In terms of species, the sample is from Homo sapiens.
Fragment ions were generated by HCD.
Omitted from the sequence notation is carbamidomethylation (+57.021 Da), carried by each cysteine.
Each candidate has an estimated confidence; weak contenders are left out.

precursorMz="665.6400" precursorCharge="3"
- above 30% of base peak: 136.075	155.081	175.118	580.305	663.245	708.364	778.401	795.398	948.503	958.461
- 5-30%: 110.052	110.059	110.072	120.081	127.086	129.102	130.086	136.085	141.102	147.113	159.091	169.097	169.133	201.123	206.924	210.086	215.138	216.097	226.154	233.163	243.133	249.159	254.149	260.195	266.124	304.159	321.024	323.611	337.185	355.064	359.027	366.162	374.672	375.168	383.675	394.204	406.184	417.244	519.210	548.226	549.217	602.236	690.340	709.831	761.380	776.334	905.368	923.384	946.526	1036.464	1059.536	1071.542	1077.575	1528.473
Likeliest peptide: EGAGHNDIELYSQYLER as its M+1 isotope (good, 90%)
Modified residues: none; Calculated mass: 1992.9177 Da; Source protein: Alpha/beta hydrolase domain-containing protein 17A (ABHD17A, Q96GS6); Taxon: Homo sapiens; Order taken from the database: E1-E9
Identified fragments:
imm(H) 110.072
imm(Y) 136.075
y1 175.118
internal-IE-28 215.138
internal-SQ 216.097
internal-IE 243.133
internal-AGH 266.124
y2 304.159
y3 417.244
y4 580.305
b7-18 663.245
y5 708.364
b8-18 776.334
y6 795.398
b9-18 905.368
b9 923.384
y7 958.461
b10 1036.464
y8 1071.542